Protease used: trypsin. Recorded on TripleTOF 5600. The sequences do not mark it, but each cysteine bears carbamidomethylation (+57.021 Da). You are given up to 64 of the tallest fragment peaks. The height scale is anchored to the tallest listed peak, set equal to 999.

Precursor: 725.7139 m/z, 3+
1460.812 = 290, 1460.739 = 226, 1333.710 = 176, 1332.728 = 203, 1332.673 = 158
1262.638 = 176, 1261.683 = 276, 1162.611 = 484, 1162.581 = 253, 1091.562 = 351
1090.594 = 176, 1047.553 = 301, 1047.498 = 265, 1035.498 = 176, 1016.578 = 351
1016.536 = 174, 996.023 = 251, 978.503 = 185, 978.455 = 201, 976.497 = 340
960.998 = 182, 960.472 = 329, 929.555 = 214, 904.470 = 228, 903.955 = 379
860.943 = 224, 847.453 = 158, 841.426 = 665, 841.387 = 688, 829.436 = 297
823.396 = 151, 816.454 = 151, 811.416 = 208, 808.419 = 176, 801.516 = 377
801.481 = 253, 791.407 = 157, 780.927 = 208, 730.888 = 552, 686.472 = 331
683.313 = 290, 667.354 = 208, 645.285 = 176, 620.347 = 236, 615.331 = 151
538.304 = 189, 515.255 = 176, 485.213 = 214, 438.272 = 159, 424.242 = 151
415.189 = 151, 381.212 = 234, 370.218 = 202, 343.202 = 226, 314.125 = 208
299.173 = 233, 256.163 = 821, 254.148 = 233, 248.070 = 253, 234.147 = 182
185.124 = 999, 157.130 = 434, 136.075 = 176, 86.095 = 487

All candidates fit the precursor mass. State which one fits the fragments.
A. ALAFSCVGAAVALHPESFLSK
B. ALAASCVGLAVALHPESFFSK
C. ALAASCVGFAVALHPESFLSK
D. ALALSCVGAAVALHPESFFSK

The answer is D, ALALSCVGAAVALHPESFFSK. b and y ions matched to peaks: 5 for A, 11 for B, 5 for C and 14 for D.

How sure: 0.99
Identified fragments: 234.147 y2, 381.212 y3, 841.426 y7, 978.455 y8, 1091.562 y9, 1162.581 y10, 1332.673 y12, 1460.739 y14, 730.888 y14(2+), 903.955 y17(2+), 960.472 y18(2+), 996.023 y19(2+), 256.163 b3, 780.927 b16(2+), 823.396 y7-H2O, 438.272 b5-H2O, 299.173 internal-VGAA, 86.095 imm L/I